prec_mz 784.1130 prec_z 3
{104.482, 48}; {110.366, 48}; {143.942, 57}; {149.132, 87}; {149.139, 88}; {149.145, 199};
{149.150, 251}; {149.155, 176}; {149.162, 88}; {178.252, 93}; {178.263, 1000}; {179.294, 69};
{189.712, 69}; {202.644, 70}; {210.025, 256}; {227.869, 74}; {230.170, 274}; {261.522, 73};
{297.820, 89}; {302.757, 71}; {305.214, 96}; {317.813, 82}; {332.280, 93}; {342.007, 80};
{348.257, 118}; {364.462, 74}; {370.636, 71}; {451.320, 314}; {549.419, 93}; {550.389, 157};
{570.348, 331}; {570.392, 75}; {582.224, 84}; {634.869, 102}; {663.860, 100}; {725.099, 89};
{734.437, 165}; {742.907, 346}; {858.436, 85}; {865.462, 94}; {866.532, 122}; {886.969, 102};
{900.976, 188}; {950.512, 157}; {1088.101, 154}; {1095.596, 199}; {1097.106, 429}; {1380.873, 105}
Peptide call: [TMTpro]-RK[TMTpro]MDETDASSAVK[TMTpro] 99%
Modified residues: a TMTpro tag on the N-terminus, a TMTpro tag on K2 and a TMTpro tag on K13 | Molecular formula: C81[13C]21H175N21[15N]6O32S | Share of listed intensity explained: 26% | Backbone bonds with an ion: 6 of 12 | Taxon: Mus musculus | Observed mass: 2349.317 Da | Order taken from the database: R1-D4, T6-D7, A8-S10
Labelled peaks:
742.907  b7^2+
570.348  b4^2+
451.320  y1
900.976  b11^2+
950.512  b12^2+
550.389  y2
866.532  y6
634.869  b5^2+
305.214  cleaved tag
865.462  b10^2+

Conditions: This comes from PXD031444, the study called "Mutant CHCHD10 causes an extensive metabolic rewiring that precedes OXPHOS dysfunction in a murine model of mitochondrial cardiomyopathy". Taxon: Mus musculus. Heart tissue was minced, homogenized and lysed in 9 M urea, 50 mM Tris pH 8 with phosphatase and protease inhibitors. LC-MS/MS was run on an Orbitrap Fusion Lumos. The digesting enzyme was trypsin. Peptides were fragmented with HCD and the spectra were recorded on Orbitrap Fusion Lumos.